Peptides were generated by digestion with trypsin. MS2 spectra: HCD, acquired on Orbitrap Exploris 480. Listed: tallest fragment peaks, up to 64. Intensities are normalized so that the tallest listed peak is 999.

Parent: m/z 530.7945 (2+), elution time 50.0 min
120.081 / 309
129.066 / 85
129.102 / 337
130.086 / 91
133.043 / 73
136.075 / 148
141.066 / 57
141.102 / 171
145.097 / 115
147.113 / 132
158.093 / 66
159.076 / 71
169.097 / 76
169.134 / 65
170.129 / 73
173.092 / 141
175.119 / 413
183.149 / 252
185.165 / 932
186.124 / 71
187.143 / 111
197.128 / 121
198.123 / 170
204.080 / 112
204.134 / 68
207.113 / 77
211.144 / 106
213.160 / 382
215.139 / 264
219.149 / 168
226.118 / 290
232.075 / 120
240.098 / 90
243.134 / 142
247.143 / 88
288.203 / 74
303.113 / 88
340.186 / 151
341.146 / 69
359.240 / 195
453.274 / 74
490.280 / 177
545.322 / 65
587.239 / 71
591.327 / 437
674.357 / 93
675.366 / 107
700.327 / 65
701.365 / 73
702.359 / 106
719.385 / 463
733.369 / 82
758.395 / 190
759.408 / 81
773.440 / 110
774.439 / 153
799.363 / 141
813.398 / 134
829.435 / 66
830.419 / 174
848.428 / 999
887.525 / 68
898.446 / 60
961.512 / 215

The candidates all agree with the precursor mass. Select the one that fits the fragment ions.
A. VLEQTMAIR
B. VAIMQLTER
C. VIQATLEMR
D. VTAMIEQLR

A, that is, VLEQTMAIR.

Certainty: firm
What each peak is: 175.119 y1 | 288.203 y2 | 359.240 y3 | 490.280 y4 | 591.327 y5 | 719.385 y6 | 848.428 y7 | 961.512 y8 | 213.160 b2 | 158.093 y1-NH3 | 830.419 y7-H2O | 185.165 a2 | 215.139 internal-LE-CO | 243.134 internal-LE